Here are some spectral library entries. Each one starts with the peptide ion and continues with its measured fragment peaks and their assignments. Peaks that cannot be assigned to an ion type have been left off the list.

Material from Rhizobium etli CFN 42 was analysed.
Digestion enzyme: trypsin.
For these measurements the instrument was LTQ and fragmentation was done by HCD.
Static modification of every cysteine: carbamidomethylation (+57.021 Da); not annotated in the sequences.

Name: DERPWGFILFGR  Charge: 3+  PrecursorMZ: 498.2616
[
mz 120.081 abund 41 [imm F]
mz 158.093 abund 3 [y1-NH3+]
mz 175.119 abund 13 [y1+]
mz 199.181 abund 7 [internal IL-CO]
mz 215.114 abund 5 [y2-NH3+]
mz 227.176 abund 3 [internal IL]
mz 232.141 abund 14 [y2+]
mz 246.650 abund 4 [y4++]
mz 362.183 abund 6 [y3-NH3+]
mz 379.210 abund 61 [y3+]
mz 401.179 abund 6 [b3+]
mz 444.705 abund 5 [b7++]
mz 492.294 abund 100 [y4+]
mz 605.378 abund 31 [y5+]
mz 624.855 abund 5 [y10++]
mz 684.311 abund 3 [b5+]
mz 713.337 abund 4 [a6+]
mz 741.333 abund 41 [b6+]
mz 752.449 abund 3 [y6+]
mz 809.468 abund 4 [y7+]
mz 860.407 abund 23 [a7+]
mz 888.402 abund 71 [b7+]
mz 973.491 abund 14 [a8+]
mz 1001.485 abund 20 [b8+]
]
Confidence: 99%

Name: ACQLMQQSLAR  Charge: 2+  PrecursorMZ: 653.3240
[
mz 175.119 abund 33 [y1+]
mz 204.081 abund 12 [a2+]
mz 232.076 abund 36 [b2+]
mz 246.157 abund 19 [y2+]
mz 289.097 abund 10 [internal CQ]
mz 360.135 abund 34 [b3+]
mz 402.181 abund 8 [internal CQL]
mz 446.274 abund 19 [y4+]
mz 473.218 abund 15 [b4+]
mz 528.785 abund 17 [y9-H2O++]
mz 574.332 abund 28 [y5+]
mz 685.364 abund 8 [y6-NH3+]
mz 702.391 abund 54 [y6+]
mz 833.432 abund 100 [y7+]
mz 946.516 abund 80 [y8+]
mz 1057.550 abund 19 [y9-NH3+]
mz 1074.575 abund 64 [y9+]
]
Confidence: 99%

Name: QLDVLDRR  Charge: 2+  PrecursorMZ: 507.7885
[
mz 175.119 abund 27 [y1+]
mz 187.108 abund 17 [internal DV-CO]
mz 214.155 abund 12 [a2+]
mz 215.103 abund 7 [internal DV]
mz 313.211 abund 7 [y2-H2O+]
mz 329.704 abund 39 [y5++]
mz 331.221 abund 39 [y2+]
mz 339.167 abund 7 [b3-H2O+]
mz 357.177 abund 7 [b3+]
mz 387.218 abund 6 [y6++]
mz 429.221 abund 6 [y3-NH3+]
mz 439.220 abund 7 [b4-NH3+]
mz 498.784 abund 77 [precursor-H2O++]
mz 499.278 abund 100 [precursor-NH3++]
mz 542.305 abund 11 [y4-NH3+]
mz 666.347 abund 13 [b6-H2O+]
mz 684.357 abund 7 [b6+]
mz 756.401 abund 11 [y6-NH3+]
mz 773.427 abund 7 [y6+]
]
Confidence: 99%

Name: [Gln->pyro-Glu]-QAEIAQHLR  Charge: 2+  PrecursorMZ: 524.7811
[
mz 110.072 abund 11 [imm H]
mz 175.119 abund 46 [y1+]
mz 183.077 abund 9 [b2+]
mz 288.204 abund 27 [y2+]
mz 312.120 abund 21 [b3+]
mz 312.683 abund 15 [y5++]
mz 369.226 abund 15 [y6++]
mz 397.210 abund 19 [a4+]
mz 425.205 abund 23 [b4+]
mz 425.264 abund 36 [y3+]
mz 496.243 abund 10 [b5+]
mz 553.322 abund 43 [y4+]
mz 624.359 abund 100 [y5+]
mz 737.443 abund 19 [y6+]
]
Confidence: 99%